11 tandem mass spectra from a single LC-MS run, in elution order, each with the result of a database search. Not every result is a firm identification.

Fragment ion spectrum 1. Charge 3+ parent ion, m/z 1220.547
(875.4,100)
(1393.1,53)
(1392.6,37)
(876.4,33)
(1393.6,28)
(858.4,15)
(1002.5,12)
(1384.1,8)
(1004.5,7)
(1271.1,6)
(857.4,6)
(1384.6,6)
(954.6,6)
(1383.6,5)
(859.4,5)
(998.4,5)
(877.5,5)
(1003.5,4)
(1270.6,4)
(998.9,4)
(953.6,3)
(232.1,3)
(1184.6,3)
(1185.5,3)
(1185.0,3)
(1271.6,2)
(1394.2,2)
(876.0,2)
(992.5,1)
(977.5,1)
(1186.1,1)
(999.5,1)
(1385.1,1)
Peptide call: unassigned

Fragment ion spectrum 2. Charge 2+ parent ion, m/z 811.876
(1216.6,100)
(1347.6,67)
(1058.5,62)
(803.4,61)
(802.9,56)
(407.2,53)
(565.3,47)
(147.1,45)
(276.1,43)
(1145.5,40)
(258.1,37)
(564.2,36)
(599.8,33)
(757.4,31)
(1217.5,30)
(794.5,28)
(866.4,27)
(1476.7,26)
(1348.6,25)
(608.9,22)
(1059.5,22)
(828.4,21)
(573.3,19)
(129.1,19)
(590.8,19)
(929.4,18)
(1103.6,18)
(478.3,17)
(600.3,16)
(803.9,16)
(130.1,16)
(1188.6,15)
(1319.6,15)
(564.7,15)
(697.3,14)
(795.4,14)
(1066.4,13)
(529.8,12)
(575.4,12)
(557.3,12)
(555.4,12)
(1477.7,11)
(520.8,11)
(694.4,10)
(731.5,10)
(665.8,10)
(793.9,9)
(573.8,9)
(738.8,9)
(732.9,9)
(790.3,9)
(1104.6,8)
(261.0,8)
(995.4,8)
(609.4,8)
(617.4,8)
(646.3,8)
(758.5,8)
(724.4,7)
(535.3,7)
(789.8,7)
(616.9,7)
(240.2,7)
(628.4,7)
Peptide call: unknown

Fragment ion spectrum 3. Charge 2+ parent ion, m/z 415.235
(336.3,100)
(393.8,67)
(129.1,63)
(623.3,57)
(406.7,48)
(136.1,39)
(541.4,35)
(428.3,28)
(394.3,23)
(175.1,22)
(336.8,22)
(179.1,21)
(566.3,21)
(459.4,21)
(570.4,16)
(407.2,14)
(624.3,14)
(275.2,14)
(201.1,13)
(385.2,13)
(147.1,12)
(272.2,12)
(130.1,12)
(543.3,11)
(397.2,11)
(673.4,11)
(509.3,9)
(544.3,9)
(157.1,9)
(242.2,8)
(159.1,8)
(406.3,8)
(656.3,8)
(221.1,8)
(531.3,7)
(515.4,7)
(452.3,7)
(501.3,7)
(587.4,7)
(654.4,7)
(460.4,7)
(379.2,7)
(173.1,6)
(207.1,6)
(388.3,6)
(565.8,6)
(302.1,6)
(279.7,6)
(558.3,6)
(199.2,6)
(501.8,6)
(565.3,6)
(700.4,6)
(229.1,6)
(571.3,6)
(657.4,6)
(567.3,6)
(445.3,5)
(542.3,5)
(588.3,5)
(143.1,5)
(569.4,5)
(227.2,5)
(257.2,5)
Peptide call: no peptide assigned

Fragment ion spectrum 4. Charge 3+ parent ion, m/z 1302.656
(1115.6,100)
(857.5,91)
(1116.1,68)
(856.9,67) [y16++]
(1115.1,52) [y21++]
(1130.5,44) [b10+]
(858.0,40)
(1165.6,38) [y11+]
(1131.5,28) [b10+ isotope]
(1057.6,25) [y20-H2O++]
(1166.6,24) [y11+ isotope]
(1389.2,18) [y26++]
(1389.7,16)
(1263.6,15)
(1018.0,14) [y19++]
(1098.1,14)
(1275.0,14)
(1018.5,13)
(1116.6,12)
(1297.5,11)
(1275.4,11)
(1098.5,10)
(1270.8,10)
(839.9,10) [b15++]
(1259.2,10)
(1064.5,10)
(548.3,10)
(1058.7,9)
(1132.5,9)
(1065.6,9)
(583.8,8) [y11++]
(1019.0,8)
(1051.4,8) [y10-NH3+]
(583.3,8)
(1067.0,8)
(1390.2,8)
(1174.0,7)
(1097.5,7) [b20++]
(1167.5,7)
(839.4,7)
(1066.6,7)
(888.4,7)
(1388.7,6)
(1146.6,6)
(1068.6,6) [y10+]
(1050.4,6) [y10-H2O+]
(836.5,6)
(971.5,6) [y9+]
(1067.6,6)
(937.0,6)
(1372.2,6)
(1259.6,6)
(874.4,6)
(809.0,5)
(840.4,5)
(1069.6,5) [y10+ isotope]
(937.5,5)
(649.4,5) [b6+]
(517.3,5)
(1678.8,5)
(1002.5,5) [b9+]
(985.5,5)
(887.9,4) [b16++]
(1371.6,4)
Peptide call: GSYNRAPQQQPPPQQPPPPQPPPQQPPPPPSYSPAR 90%
Share of listed intensity explained: 38%; Organism: Homo sapiens

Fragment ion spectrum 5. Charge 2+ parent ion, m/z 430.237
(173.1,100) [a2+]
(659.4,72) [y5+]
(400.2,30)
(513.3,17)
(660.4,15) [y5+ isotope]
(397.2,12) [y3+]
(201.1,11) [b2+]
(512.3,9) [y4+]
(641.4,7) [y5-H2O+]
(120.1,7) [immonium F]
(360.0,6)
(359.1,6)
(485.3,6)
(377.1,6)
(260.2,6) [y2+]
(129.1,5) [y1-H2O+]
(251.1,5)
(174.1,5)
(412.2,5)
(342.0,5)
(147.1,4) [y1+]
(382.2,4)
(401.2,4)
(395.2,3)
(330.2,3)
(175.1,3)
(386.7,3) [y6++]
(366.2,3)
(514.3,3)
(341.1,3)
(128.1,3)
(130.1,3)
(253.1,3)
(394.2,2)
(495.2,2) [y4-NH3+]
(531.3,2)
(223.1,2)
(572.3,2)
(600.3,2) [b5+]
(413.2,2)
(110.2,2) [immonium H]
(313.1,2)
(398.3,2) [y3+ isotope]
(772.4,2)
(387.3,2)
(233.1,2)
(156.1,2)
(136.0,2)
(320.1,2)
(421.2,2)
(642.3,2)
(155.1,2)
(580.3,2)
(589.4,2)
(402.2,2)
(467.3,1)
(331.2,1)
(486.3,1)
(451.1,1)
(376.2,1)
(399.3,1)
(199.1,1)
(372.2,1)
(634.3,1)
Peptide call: SIFDHIK 95%
Share of listed intensity explained: 60%; Organism: Homo sapiens

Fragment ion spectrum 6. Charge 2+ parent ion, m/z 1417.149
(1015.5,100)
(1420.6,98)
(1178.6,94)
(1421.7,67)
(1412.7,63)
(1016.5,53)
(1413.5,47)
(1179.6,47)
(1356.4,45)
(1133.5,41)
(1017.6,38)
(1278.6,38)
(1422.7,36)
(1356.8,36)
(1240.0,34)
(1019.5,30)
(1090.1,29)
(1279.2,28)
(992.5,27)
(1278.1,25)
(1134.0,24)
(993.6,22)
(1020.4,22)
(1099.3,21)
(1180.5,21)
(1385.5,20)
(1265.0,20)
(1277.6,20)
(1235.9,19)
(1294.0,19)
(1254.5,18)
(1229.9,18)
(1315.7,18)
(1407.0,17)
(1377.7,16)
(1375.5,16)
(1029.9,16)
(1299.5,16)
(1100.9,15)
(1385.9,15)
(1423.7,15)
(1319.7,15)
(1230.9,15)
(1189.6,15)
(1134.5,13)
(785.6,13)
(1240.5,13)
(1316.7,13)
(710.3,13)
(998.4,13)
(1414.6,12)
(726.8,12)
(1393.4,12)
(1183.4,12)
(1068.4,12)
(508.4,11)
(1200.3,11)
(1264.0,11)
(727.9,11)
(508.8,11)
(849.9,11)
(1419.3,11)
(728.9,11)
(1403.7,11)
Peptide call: none found

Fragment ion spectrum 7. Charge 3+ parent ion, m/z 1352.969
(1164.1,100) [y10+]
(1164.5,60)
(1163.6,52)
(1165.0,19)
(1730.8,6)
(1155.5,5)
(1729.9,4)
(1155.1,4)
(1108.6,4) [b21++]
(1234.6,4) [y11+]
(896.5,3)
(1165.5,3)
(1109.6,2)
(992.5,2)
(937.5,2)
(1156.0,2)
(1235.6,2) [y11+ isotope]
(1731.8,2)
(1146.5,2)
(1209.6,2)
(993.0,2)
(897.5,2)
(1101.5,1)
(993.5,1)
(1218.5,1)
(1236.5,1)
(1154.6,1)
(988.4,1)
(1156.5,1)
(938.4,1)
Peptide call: EEDDSENGVPESTSTDTPPDIDLHNQASVPLEPRPLR 60%

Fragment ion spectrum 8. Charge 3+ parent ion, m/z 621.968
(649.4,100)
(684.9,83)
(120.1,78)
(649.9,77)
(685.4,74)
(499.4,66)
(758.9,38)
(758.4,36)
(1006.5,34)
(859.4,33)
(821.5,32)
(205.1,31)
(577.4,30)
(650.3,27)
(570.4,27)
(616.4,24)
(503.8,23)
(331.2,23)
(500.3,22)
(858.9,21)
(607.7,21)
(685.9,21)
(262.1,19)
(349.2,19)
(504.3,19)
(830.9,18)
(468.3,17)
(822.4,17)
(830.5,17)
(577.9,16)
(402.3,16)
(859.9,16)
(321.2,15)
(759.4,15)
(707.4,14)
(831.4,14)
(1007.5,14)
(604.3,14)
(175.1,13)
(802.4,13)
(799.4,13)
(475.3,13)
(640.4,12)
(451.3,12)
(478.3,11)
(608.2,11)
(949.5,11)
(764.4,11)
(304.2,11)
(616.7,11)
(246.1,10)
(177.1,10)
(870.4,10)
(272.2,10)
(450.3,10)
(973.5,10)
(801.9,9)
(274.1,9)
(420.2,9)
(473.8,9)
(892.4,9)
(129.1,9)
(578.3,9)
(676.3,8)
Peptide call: no peptide assigned

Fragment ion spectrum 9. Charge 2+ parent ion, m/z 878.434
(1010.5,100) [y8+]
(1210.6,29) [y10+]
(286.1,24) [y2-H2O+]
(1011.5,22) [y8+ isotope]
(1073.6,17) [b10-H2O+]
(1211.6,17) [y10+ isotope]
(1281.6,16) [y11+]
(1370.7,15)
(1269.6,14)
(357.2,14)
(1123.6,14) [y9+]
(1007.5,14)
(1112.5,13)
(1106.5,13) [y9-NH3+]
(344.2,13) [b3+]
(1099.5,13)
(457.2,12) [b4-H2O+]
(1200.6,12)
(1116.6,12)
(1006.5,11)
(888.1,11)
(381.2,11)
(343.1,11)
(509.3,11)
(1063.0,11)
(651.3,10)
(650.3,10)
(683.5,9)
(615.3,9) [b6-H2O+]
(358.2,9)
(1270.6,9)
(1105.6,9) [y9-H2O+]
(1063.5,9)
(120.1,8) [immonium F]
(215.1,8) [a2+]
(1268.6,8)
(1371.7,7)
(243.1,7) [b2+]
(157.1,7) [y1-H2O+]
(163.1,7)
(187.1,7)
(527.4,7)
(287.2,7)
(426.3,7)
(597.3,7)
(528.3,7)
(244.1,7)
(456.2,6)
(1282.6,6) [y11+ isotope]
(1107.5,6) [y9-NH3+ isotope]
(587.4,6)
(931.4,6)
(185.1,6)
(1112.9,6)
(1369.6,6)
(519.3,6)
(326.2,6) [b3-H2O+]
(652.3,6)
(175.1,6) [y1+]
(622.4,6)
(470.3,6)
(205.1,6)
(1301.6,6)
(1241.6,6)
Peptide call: ELTMASLPFTFDVER 98%
Share of listed intensity explained: 48%; Organism: Homo sapiens

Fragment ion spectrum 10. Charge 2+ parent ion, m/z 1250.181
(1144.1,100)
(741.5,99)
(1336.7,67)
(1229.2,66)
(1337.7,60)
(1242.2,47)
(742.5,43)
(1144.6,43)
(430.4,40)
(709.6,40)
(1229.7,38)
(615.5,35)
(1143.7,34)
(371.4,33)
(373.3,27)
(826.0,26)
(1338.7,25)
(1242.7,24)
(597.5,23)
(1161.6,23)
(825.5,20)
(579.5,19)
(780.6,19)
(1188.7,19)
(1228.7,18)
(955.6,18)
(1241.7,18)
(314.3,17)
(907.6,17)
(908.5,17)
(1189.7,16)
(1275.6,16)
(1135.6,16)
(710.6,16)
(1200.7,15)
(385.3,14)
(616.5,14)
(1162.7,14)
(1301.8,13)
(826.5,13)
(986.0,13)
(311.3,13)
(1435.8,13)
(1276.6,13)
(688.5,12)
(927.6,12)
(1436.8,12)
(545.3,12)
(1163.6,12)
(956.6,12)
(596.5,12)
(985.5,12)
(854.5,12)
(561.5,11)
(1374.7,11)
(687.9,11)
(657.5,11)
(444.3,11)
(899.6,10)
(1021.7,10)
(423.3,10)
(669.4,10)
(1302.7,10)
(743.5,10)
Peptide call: no reliable match

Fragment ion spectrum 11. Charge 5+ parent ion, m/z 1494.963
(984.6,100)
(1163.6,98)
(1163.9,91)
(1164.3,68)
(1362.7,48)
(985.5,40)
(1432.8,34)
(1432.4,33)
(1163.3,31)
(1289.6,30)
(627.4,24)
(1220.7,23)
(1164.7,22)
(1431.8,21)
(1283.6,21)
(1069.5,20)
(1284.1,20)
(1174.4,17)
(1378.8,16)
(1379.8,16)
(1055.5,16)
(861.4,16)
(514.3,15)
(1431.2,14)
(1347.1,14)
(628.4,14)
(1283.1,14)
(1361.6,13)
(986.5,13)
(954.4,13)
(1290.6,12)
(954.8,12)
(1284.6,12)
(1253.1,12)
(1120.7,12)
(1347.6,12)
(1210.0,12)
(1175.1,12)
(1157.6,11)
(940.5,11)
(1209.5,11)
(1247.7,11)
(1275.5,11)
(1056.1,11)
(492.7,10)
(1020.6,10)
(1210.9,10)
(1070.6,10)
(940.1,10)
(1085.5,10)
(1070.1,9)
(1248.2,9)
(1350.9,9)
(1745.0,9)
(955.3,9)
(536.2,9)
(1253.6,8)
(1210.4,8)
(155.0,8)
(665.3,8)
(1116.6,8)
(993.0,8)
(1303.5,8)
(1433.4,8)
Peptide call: no peptide assigned

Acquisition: The sample was prepared from Homo sapiens. Cleavage enzyme: trypsin. The mass spectrometer used was Orbitrap Fusion Lumos, with HCD as the fragmentation method. Fragment tolerance: 0.5 m/z.